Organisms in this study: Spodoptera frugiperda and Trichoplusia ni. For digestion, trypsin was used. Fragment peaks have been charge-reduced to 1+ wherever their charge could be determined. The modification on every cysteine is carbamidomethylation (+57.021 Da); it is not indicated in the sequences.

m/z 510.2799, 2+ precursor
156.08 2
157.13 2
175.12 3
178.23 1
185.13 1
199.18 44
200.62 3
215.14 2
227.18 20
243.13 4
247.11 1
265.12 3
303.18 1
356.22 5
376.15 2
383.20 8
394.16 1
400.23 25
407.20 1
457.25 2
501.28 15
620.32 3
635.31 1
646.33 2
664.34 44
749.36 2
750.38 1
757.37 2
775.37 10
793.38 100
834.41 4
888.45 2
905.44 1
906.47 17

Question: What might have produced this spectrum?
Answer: LLEYTPGAR, firm

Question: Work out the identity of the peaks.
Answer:
  793.38 y7
  199.18 a2
  664.34 y6
  400.23 y4
  227.18 b2
  906.47 y8
  501.28 y5
  775.37 y7-H2O
  383.20 y4-NH3
  356.22 b3
  243.13 int(LE)
  175.12 y1
  200.62 y4++
  265.12 int(YT)
  646.33 y6-H2O
  215.14 int(LE-CO)
  376.15 int(EYT-H2O)
  888.45 y8-H2O
  247.11 int(YT-H2O)
  394.16 int(EYT)
  303.18 y3

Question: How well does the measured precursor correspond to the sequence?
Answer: The computed m/z is 510.2796; the error is therefore +0.5 ppm.

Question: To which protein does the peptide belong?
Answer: Glycogen synthase kinase-3 beta isoform X1 (LOC118281911, A0A9R0DKK1, Spodoptera frugiperda), residues 386 to 394; number of other genes with the same peptide: 3.

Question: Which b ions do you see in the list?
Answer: b2 and b3.

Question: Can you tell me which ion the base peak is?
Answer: m/z 793.38 is labelled y7, which refers to the last 7 residues (EYTPGAR), charge 1+.